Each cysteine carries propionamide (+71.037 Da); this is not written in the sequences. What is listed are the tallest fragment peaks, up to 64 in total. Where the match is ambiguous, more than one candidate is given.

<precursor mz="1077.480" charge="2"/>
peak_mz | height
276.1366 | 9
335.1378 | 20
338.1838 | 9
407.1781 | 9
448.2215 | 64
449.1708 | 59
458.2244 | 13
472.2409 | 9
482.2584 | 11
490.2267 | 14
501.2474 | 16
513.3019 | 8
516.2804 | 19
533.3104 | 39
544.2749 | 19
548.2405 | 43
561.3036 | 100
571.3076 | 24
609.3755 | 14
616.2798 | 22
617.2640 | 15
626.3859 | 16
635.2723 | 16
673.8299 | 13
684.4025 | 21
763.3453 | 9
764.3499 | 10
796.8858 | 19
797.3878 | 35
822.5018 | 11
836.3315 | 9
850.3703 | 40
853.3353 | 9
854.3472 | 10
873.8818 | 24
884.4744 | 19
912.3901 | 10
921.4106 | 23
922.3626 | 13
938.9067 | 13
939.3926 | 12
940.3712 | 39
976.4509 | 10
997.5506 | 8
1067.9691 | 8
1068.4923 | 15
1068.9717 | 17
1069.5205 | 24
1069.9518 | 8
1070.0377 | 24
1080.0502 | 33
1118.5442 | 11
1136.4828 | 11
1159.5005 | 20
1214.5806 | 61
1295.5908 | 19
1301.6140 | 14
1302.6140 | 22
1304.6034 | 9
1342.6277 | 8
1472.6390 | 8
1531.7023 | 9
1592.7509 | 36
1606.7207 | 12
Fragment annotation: 338.1838: y2 | 501.2474: y3 | 616.2798: y4 | 763.3453: y5 | 850.3703: y6 | 921.4106: y7 | 1214.5806: y10 | 1301.6140: y11 | 1606.7207: y13 | 976.4509: y16²⁺ | 449.1708: b4 | 548.2405: b5 | 635.2723: b6 | 853.3353: b7 | 940.3712: b8 | 1304.6034: b12 | 617.2640: b6-H2O | 922.3626: b8-H2O | 1068.4923: precursor-H2O²⁺ | 1068.9717: precursor-NH3²⁺ | 1302.6140: y11 M+1
Top candidate: DSVM(ox)VSW(diox)SPPVASFDYYR (0.90)
Modified residues: oxidation on M4 and dioxidation on W7
Molecular formula: C97H136N22O32S
Calculated mass: 2152.9412 Da
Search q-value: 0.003
Protein match: Tenascin-R (TNR, Q92752)
Precursor neutral mass: 2152.945 Da
Stretches of unproven order: D1-S2, V3-M4, P9-V11, Y17-R18

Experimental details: The sample under study is from Homo sapiens. The sample: material: cerebral cortex; clinical group: chronic traumatic encephalopathy; extract: sarkosyl-insoluble fraction. Digestion enzyme: trypsin. Acquisition instrument: timsTOF Pro.